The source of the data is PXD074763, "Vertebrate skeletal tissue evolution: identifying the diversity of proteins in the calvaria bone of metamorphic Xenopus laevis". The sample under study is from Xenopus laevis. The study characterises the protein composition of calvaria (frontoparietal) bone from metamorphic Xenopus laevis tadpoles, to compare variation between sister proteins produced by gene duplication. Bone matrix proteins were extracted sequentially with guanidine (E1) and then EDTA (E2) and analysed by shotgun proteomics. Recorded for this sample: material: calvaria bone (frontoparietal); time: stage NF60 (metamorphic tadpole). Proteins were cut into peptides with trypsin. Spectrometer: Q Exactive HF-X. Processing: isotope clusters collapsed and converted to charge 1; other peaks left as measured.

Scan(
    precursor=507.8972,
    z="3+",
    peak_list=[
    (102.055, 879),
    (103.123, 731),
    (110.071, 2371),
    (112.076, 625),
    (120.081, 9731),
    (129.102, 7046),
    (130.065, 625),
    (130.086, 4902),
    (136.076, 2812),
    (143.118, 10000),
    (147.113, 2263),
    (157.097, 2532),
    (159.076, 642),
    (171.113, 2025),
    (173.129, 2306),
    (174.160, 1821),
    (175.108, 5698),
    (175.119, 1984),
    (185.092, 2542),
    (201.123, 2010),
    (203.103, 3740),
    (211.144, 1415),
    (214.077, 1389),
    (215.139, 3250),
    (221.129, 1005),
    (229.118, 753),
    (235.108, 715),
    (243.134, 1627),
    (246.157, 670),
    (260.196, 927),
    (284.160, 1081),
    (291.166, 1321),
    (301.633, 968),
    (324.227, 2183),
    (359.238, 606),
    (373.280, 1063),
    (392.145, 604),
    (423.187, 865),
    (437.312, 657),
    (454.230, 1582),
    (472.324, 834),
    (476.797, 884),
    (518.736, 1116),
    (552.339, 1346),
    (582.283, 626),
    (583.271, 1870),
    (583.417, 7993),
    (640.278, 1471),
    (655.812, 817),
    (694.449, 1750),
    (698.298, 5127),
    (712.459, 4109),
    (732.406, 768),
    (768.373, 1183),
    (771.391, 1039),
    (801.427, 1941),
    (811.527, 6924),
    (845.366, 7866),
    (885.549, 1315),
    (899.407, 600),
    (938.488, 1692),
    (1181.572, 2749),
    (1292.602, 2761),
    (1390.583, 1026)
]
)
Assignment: LEAGDHS(ph)MELLAR
Assignment confidence: almost certain
Close rivals: none
Mass error: +0.2 ppm
Bond coverage: 8 of 12
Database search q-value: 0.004
From protein: SPARC (sparc.S, Q7ZXF8)
Taxon: Xenopus laevis
Measured neutral mass: 1520.670 Da
Residues whose order the peaks leave open: L1-E2, A3-D5, M8-E9
Peak assignments:
175.12 → y1
246.16 → y2
359.24 → y3
472.32 → y4
732.41 → y6
899.41 → y7
518.74 → y8 2+
640.28 → y11 2+
243.13 → b2
801.43 → y7-H3PO4
938.49 → y8-H3PO4
1181.57 → y11-H3PO4
1390.58 → y12-H2O
655.81 → y12-H3PO4 2+
215.14 → a2
102.06 → immonium E
110.07 → immonium H